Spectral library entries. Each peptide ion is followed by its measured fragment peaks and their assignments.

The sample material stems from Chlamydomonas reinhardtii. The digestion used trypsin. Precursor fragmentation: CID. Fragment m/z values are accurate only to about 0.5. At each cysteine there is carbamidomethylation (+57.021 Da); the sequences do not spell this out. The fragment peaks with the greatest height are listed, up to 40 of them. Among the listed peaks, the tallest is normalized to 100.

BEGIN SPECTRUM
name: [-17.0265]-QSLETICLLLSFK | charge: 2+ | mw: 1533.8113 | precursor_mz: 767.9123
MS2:
294.3[8] y2,
381.3[57] y3,
382.3[9] y3 M+1,
494.4[48] y4,
495.5[9] y4 M+1,
524.3[21] b5-H2O,
542.4[15] b5,
607.5[19] y5,
637.4[60] b6-H2O,
638.5[14] b6-H2O M+1,
655.4[19] b6,
699.8[42],
720.6[14] y6,
749.4[21],
750.4[35],
751.4[9],
758.8[15] prec-H2O^2,
815.4[8] b7,
825.6[8],
828.6[10],
862.7[8],
880.6[100] y7,
881.5[34] y7 M+1,
928.5[19] b8,
929.6[20],
932.5[51],
933.4[10],
993.6[24] y8,
994.6[8] y8 M+1,
1036.7[8],
1041.6[57] b9,
1042.6[28] b9 M+1,
1094.7[22] y9,
1095.6[11] y9 M+1,
1154.6[64] b10,
1155.6[42] b10 M+1,
1241.7[14] b11,
1242.6[8] b11 M+1,
1370.7[11] b12-H2O,
1371.7[8]
END SPECTRUM
Probability: 99%